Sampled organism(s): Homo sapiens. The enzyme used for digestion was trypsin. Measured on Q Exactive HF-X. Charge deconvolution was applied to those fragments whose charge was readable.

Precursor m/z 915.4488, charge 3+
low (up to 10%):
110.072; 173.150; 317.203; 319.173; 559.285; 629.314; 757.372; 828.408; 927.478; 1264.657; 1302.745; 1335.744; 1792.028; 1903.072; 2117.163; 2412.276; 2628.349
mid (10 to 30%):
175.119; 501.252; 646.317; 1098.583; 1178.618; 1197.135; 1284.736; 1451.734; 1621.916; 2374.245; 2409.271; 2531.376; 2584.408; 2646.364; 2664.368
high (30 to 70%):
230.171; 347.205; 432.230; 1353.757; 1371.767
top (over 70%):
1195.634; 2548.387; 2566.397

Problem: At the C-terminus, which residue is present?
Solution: Residue: arginine (R).

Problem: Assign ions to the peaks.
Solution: 175.119: y1; 230.171: whole tag; 317.203: b1; 347.205: y3; 432.230: b2; 501.252: b3-H3PO4; 559.285: y5; 629.314: b4-H3PO4; 646.317: y6; 757.372: b5-H3PO4; 828.408: b6-H3PO4; 927.478: b7-H3PO4; 1098.583: y10; 1178.618: y11-NH3; 1195.634: y11; 1264.657: y12-H3PO4; 1284.736: b8-H3PO4; 1451.734: b9-H3PO4; 1621.916: y13-H3PO4; 1792.028: y15-H3PO4

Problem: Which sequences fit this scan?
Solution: (tmt)-SDS(ph)QQAVK(tmt)S(ph)PPLLESPDATR (very strong, 99%)

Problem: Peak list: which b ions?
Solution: b1 and b2.

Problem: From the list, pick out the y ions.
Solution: y1, y3, y5, y6, y10 and y11.